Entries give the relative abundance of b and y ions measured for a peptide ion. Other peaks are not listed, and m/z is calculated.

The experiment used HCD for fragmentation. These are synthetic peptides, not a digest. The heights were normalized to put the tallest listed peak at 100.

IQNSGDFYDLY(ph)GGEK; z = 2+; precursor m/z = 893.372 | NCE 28
[147.113,7] <y1+>
[242.150,100] <b2+>
[356.193,9] <b3+>
[390.198,28] <y4+>
[443.225,6] <b4+>
[633.228,34] <y5+>
[746.312,30] <y6+>
[861.339,59] <y7+>
[1024.402,60] <y8+>
[1171.471,46] <y9+>
[1286.498,15] <y10+>
[1343.519,40] <y11+>
[1430.551,29] <y12+>
[1544.594,67] <y13+>

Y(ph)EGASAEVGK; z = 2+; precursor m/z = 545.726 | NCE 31
[147.113,3] <y1+>
[204.134,22] <y2+>
[303.203,20] <y3+>
[373.080,31] <b2+>
[430.101,14] <b3+>
[432.245,8] <y4+>
[501.138,2] <b4+>
[503.282,9] <y5+>
[590.314,35] <y6+>
[661.352,11] <y7+>
[718.373,100] <y8+>
[847.416,8] <y9+>

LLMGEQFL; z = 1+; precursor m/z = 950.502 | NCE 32
[132.102,37] <y1+>
[227.175,100] <b2+>
[279.170,24] <y2+>
[358.216,13] <b3+>
[407.229,27] <y3+>
[415.237,13] <b4+>
[544.280,25] <b5+>
[672.339,20] <b6+>
[724.333,18] <y6+>
[819.407,18] <b7+>

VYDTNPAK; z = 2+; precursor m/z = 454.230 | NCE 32
[147.113,9] <y1+>
[263.139,8] <b2+>
[315.203,82] <y3+>
[429.246,13] <y4+>
[530.293,35] <y5+>
[645.320,100] <y6+>
[808.384,62] <y7+>

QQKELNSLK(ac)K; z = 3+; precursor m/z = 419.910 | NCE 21
[147.113,16] <y1+>
[215.655,4] <y3++>
[257.124,4] <b2+>
[259.171,17] <y4++>
[314.177,3] <b5++>
[316.192,14] <y5++>
[317.218,65] <y2+>
[372.734,3] <y6++>
[430.302,44] <y3+>
[501.303,67] <y8++>
[517.334,100] <y4+>
[556.309,11] <b9++>
[565.332,12] <y9++>
[627.346,9] <b5+>
[631.377,47] <y5+>
[744.461,3] <y6+>
[941.505,2] <b8+>